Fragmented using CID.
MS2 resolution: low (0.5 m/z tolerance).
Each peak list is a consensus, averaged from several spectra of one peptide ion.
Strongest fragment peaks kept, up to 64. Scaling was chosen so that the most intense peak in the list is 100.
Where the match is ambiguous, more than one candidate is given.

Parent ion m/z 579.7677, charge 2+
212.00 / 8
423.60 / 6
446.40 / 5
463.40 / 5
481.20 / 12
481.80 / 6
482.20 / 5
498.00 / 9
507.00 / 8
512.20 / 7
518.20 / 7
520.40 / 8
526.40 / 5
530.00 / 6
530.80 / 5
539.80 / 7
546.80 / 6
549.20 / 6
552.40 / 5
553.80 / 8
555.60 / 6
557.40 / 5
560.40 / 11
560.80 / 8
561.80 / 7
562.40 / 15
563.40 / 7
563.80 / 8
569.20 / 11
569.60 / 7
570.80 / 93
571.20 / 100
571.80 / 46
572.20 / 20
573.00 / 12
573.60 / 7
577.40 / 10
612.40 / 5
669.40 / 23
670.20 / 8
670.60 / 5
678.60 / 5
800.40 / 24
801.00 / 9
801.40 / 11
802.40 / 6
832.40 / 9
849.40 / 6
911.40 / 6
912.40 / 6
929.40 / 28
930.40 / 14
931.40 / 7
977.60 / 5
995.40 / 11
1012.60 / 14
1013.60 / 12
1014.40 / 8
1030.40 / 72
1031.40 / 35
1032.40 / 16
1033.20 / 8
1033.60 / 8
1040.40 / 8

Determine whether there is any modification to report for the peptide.
No, none to report.

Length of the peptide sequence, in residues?
A total of 10 residues.

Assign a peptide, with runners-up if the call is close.
- KTEMGMGNYK (almost certain)

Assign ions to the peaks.
y4-H2O	463.40
y4	481.20
b9^2 or y9-H2O^2	507.00
prec-H2O^2	571.20
y5	612.40
y6	669.40
y7	800.40
b8-NH3	832.40
b8	849.40
y8-H2O	911.40
y8	929.40
y8+i	930.40
b9-NH3	995.40
b9	1012.60
b9+i	1013.60
y9	1030.40
y9+i	1031.40

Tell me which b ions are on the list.
b8 and b9.